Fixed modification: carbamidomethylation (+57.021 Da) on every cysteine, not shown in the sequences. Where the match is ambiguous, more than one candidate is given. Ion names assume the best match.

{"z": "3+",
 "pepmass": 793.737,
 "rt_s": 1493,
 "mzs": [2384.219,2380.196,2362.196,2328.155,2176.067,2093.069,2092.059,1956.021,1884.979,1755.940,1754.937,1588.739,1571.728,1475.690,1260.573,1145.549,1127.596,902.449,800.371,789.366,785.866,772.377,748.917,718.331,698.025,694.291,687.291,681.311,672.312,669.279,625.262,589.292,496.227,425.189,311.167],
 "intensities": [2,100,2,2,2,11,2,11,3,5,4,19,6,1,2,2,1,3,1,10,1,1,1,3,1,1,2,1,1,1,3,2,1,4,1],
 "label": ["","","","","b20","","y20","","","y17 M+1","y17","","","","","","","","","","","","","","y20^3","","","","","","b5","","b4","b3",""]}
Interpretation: TWHAEPYPAISPTRPELSAAGK
ID confidence: 0.60
Neutral mass: 2378.189 Da

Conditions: The specimen is from Periconia digitata. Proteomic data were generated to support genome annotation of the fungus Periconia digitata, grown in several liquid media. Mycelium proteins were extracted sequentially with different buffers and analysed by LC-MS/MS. Recorded for this sample: strain: Y3 (CNCM I-4278); material: mycelium. Digestion protease: trypsin. Instrument | timsTOF Pro.